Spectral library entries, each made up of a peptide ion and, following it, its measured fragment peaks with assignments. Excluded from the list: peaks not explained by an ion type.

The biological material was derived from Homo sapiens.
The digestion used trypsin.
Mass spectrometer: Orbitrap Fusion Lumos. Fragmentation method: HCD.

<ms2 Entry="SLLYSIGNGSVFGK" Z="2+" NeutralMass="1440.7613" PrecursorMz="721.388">
<mz_array>129.1014 130.0854 136.0748 147.1117 173.1273 186.1230 201.1220 204.1331 249.1582 277.1529 314.2058 346.1745 351.2011 364.1855 449.2731 450.2692 459.2562 477.2670 537.3030 546.2900 564.2997 564.7833 594.3218 612.3222 621.3272 708.3644 748.3615 765.3850 878.4681 947.4896 948.4724 965.4989 1110.5508 1128.5612 1241.6437</mz_array>
<intensity_array>0.09 0.03 0.13 0.07 0.45 0.04 0.78 0.17 0.17 0.08 0.50 0.10 0.20 0.06 0.05 0.07 0.04 0.05 0.04 0.07 0.06 0.04 0.10 0.04 0.04 0.13 0.03 0.90 0.38 0.05 0.05 1.00 0.04 0.81 0.19</intensity_array>
<ann>"y1-H2O" "y1-NH3" "Y immonium" "y1" "a2" "y2-H2O" "b2" "y2" "int(LY-CO)" "int(LY)" "b3" "y7-NH3++" "y3" "int(LYS)" "a4" "y4" "b4-H2O" "b4" "y5" "b5-H2O" "b5" "y11++" "y6" "y12-H2O++" "y12++" "y7" "y8-NH3" "y8" "y9" "y10-H2O" "y10-NH3" "y10" "y11-H2O" "y11" "y12"</ann>
</ms2>
Assignment confidence: 99%